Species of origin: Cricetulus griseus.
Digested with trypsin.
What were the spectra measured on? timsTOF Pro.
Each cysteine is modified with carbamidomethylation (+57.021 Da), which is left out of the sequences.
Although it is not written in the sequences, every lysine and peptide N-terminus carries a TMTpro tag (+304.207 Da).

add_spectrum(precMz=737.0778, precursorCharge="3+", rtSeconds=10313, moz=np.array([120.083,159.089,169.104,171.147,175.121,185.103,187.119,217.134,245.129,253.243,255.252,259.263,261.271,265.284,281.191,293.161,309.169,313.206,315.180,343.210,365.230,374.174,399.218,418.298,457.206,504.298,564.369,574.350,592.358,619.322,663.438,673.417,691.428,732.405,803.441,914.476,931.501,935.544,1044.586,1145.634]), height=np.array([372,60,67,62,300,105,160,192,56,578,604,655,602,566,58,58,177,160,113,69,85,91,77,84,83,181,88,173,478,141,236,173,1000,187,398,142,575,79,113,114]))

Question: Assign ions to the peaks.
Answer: 120.083 imm F; 175.121 y(1); 217.134 internal-PF-CO; 245.129 internal-PF; 418.298 b(1); 504.298 y(4); 564.369 a(3); 574.350 b(3)-H2O; 592.358 b(3); 619.322 y(5); 663.438 a(4); 673.417 b(4)-H2O; 691.428 b(4); 732.405 y(6); 803.441 y(7); 914.476 y(8)-NH3; 931.501 y(8); 935.544 b(6); 1044.586 y(9); 1145.634 y(10)

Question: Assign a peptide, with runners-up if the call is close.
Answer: LSSVPFETIQALDVVMR
Conf.: 0.99

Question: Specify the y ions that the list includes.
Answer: y1, y4, y5, y6, y7, y8, y9 and y10.

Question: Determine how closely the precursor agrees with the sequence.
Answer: A theoretical m/z of 737.0789 puts the error at -1.5 ppm.